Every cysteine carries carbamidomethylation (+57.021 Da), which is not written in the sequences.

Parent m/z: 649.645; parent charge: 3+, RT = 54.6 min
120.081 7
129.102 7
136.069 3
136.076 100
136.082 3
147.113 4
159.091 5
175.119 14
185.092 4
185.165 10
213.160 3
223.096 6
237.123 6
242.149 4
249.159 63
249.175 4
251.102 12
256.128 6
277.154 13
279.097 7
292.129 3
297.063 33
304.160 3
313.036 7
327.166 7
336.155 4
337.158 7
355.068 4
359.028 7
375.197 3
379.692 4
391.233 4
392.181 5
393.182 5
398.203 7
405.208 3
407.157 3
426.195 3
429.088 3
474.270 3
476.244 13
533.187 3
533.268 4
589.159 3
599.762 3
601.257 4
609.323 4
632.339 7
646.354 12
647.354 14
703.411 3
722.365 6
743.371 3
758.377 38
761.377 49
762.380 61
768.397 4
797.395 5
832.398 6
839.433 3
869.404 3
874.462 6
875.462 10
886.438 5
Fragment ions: imm(Y) 136.08, y1 175.12, a2 251.10, b2 279.10, int. YQ 292.13, y2 304.16, y6^2 379.69, int. PPPV 391.23, y3 405.21, b3 407.16, y4 533.27, b5 601.26, y12^2 722.37, y6 758.38, y13-NH3^2 762.38, y7-NH3 869.40, y7 886.44
What it could be:
- YDQPPPVTYQPQQTER (0.99)
Formula: C86H127N23O29; Theoretical neutral mass: 1945.9170 Da; Bonds covered: 10 of 15; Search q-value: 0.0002; From protein: Protein salvador homolog 1 (SAV1, Q9H4B6); Location: 273-288; Protein's organism: Homo sapiens; Measured neutral mass: 1945.913 Da; Order taken from the database: Y1-D2, P6-Y9, P11-Q12

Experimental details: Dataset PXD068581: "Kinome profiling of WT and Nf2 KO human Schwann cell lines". Taxonomy: Homo sapiens. Enzymatic digestion was performed using trypsin. Instrument: Q Exactive HF, HCD.